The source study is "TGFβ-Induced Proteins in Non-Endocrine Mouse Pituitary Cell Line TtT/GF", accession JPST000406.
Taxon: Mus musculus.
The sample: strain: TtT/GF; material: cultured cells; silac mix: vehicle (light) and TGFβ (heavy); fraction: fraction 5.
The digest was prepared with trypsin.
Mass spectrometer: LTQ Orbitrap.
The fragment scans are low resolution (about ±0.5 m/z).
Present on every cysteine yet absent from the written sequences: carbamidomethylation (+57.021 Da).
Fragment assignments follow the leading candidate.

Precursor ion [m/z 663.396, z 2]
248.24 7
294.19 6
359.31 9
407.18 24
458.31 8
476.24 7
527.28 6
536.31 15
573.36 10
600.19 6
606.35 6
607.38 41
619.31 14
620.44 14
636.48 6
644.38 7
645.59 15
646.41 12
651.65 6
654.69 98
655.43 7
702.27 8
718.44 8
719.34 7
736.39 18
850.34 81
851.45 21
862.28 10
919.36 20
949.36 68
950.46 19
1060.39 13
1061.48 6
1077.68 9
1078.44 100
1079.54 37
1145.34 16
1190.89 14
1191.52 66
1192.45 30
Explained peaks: 248.24 = b2 | 294.19 = y2 | 407.18 = y3 | 458.31 = b4-H2O | 476.24 = b4 | 536.31 = y4 | 573.36 = b10^2 | 607.38 = y5 | 654.69 = prec-H2O^2 | 702.27 = b6-NH3 | 718.44 = y6-H2O | 736.39 = y6 | 850.34 = y7 | 851.45 = y7 M+1 | 919.36 = b8 | 949.36 = y8 | 950.46 = y8 M+1 | 1060.39 = y9-H2O | 1078.44 = y9 | 1079.54 = y9 M+1 | 1191.52 = y10 | 1192.45 = y10 M+1
Best match: K[+6.0201]LEVNEAELLR[+6.0201] (prob. 0.99)
Chemical formula: C45[13C]12H100N16O19 | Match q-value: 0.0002 | Protein: Caveolae-associated protein 1 (Cavin1, O54724) | Position in protein: 139-149 | Measured neutral mass: 1324.777 Da